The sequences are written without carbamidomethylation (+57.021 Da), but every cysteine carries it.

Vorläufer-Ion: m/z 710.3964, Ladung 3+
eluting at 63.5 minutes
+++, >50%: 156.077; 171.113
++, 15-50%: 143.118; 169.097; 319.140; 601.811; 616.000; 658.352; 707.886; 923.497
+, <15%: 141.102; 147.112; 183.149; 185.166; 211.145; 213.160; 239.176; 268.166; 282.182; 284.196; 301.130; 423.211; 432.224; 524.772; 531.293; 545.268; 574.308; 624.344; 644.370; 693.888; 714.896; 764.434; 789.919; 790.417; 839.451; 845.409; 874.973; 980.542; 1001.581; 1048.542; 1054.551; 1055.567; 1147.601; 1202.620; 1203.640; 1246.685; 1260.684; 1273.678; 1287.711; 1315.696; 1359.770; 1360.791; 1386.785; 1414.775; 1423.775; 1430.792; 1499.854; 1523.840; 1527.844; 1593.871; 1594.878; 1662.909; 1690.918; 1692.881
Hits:
  AVLPAVCFNRPFLIVIYH | 99%
Modifications: only the fixed ones
Precursor mass error: +0.8 ppm
Matched intensity: 63%
Bond coverage: 10 of 17
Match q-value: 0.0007
Protein match: Serine (or cysteine) peptidase inhibitor, clade A, member 3K (Serpina3k, A0A0R4J0I1)
Organism: Mus musculus
Observed mass: 2128.167 Da
Peptide ends: one end was not made by the enzyme
Order taken from the database: A1-V2, C7-R10, P11-I14
Assignments: 141.102 int(PA-CO); 143.118 a2; 156.077 y1; 169.097 int(PA); 171.113 b2; 183.149 int(LP-CO); 185.166 int(VL-CO); 211.145 int(LP); 213.160 int(VL); 268.166 int(PAV); 282.182 int(LPA); 284.196 b3; 301.130 y2-H2O; 319.140 y2; 432.224 y3; 531.293 y4; 616.000 y15 3+; 789.919 y12 2+; 790.417 y12 2+ isotope; 839.451 y13 2+; 874.973 y14 2+; 923.497 y15 2+; 1001.581 y8

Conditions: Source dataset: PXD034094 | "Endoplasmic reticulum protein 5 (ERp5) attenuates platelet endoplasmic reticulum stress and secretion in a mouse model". Sample origin: Mus musculus. Sample details: genotype: wild type; material: platelet releasate; treatment: thrombin 0.5 U/ml; time: 5 min; sex: male. The protease here was trypsin. The mass spectrometer used was Q Exactive HF, with HCD as the fragmentation method.